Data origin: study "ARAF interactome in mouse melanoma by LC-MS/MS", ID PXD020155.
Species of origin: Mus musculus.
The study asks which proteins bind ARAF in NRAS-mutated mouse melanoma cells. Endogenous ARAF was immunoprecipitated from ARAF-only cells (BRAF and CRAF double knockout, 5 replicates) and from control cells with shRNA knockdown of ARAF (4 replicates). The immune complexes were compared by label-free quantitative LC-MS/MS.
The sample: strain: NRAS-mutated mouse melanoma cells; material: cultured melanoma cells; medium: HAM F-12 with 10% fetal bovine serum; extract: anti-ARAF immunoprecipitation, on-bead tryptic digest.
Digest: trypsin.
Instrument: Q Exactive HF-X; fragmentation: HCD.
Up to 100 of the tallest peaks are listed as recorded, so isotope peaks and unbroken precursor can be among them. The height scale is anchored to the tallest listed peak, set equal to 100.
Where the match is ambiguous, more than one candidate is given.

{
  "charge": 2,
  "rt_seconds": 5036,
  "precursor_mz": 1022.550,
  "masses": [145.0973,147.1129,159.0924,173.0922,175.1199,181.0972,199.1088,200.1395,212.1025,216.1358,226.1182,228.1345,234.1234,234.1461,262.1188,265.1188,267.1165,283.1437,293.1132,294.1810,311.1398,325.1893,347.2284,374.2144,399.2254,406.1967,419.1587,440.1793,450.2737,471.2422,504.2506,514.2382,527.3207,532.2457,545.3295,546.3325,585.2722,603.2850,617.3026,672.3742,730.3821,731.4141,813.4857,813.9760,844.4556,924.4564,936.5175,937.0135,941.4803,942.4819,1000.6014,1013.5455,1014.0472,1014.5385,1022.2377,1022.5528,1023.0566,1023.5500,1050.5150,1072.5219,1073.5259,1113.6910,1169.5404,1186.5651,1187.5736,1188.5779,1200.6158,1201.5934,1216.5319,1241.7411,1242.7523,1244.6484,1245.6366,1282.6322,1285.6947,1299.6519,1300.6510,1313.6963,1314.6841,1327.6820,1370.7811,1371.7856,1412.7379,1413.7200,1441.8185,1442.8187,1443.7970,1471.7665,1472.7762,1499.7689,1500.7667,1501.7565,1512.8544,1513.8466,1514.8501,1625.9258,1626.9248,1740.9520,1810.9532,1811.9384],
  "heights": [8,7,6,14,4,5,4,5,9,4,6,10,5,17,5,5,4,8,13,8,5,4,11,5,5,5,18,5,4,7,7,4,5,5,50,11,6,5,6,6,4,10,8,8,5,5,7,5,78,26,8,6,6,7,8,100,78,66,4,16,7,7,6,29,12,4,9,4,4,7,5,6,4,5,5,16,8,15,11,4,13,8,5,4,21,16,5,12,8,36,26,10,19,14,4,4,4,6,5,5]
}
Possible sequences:
1. TAMDLAAEQLRLWPTLSK	99%
Modified residues: none
Explained intensity: 61%
Protein match: Myotubularin-related protein 13 (Sbf2, E9PXF8)
Position in protein: 710-727
Measured neutral mass: 2043.085 Da
Labelled peaks:
m/z 147.1129: y1
m/z 234.1461: y2
m/z 347.2284: y3
m/z 545.3295: y5
m/z 731.4141: y6
m/z 1000.6014: y8
m/z 1113.6910: y9
m/z 1241.7411: y10
m/z 1370.7811: y11
m/z 1441.8185: y12
m/z 1512.8544: y13
m/z 1625.9258: y14
m/z 813.4857: y14(2+)
m/z 1740.9520: y15
m/z 936.5175: y16(2+)
m/z 173.0922: b2
m/z 419.1587: b4
m/z 532.2457: b5
m/z 603.2850: b6
m/z 1200.6158: b11
m/z 1313.6963: b12
m/z 1499.7689: b13
m/z 1810.9532: b16
m/z 216.1358: y2-H2O
m/z 527.3207: y5-H2O
m/z 514.2382: b5-H2O
m/z 585.2722: b6-H2O
m/z 145.0973: a2
m/z 504.2506: a5
m/z 1285.6947: a12
m/z 1013.5455: parent-H2O(2+)
m/z 1022.5528: parent(2+)
m/z 181.0972: internal PT-H2O
m/z 199.1088: internal PT
m/z 399.2254: internal PTLS
m/z 159.0924: imm(W)
m/z 546.3325: y5+i
m/z 937.0135: y16(2+)+i
m/z 1014.0472: parent-H2O(2+)+i
m/z 1023.0566: parent(2+)+i
m/z 1023.5500: parent(2+)+2i
m/z 1242.7523: y10+i
m/z 1371.7856: y11+i
m/z 1442.8187: y12+i
m/z 1500.7667: b13+i
m/z 1513.8466: y13+i
m/z 1514.8501: y13+2i
m/z 1626.9248: y14+i